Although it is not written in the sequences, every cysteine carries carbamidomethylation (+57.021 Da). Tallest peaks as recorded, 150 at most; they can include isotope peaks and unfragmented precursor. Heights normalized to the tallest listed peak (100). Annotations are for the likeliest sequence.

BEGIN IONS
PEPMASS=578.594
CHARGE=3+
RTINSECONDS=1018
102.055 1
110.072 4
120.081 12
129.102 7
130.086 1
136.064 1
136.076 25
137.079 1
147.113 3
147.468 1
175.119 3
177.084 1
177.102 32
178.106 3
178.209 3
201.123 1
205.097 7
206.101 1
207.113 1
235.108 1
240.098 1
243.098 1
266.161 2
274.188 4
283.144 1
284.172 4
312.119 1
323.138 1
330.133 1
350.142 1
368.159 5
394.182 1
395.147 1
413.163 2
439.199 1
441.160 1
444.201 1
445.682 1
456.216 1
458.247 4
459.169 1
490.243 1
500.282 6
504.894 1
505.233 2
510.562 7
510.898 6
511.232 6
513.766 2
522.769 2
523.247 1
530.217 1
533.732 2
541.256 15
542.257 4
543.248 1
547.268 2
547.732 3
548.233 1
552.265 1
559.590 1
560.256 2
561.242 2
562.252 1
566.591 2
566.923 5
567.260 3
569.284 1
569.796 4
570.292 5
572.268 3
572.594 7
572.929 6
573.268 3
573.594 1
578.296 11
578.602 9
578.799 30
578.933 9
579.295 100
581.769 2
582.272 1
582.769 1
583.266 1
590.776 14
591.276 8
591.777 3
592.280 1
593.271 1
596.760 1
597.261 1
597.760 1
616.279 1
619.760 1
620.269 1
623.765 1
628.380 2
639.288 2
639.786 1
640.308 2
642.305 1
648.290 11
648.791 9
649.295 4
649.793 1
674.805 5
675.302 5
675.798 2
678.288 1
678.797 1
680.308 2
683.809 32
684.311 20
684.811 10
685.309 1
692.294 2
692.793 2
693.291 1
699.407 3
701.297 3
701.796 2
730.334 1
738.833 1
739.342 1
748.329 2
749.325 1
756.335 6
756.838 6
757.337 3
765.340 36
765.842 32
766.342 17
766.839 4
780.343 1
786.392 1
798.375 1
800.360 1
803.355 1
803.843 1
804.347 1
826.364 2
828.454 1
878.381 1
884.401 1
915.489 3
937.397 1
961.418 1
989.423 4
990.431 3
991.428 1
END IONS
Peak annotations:
m/z 147.11: y1
m/z 284.17: y2
m/z 444.20: y3
m/z 541.26: y4
m/z 800.36: y6
m/z 547.27: y8++
m/z 590.78: y9++
m/z 648.29: y10++
m/z 683.81: y11++
m/z 765.34: y12++
m/z 510.56: y12+++
m/z 559.59: y13+++
m/z 205.10: b2
m/z 368.16: b3
m/z 439.20: b4
m/z 547.73: b9++
m/z 129.10: y1-H2O
m/z 130.09: y1-NH3
m/z 266.16: y2-H2O
m/z 523.25: y4-H2O
m/z 581.77: y9-H2O++
m/z 639.29: y10-H2O++
m/z 674.81: y11-H2O++
m/z 675.30: y11-NH3++
m/z 756.34: y12-H2O++
m/z 177.10: a2
m/z 572.59: precursor-H2O+++
m/z 207.11: int YA-CO
m/z 235.11: int YA
m/z 395.15: int PCH
m/z 110.07: immonium H
m/z 120.08: immonium F
m/z 136.08: immonium Y
m/z 137.08: immonium Y isotope
m/z 178.11: a2 isotope
m/z 206.10: b2 isotope
m/z 510.90: y12+++ isotope
m/z 511.23: y12+++ 2nd isotope
m/z 542.26: y4 isotope
m/z 548.23: b9++ isotope
m/z 572.93: precursor-H2O+++ isotope
m/z 573.27: precursor-H2O+++ 2nd isotope
m/z 573.59: precursor-H2O+++ 3rd isotope
m/z 582.27: y9-H2O++ isotope
m/z 582.77: y9-H2O++ 2nd isotope
m/z 583.27: y9-H2O++ 3rd isotope
m/z 591.28: y9++ isotope
m/z 591.78: y9++ 2nd isotope
m/z 592.28: y9++ 3rd isotope
m/z 639.79: y10-H2O++ isotope
m/z 648.79: y10++ isotope
m/z 649.30: y10++ 2nd isotope
m/z 649.79: y10++ 3rd isotope
m/z 675.80: y11-NH3++ isotope
m/z 684.31: y11++ isotope
m/z 684.81: y11++ 2nd isotope
m/z 685.31: y11++ 3rd isotope
m/z 756.84: y12-H2O++ isotope
m/z 757.34: y12-H2O++ 2nd isotope
m/z 765.84: y12++ isotope
m/z 766.34: y12++ 2nd isotope
m/z 766.84: y12++ 3rd isotope
Best candidate: GFYADSRHCVPCHK
Chance of being right: 99%
PTMs: only the fixed ones | Elemental formula: C74H108N24O21S2 | Backbone bonds with an ion: 12 of 13 | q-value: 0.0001 | Order taken from the database: R7-H8

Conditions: Sample details: run type: standard; material: synthetic tryptic peptide pool. Spectra were recorded on Orbitrap Fusion ETD using HCD fragmentation. Source: synthetic peptides.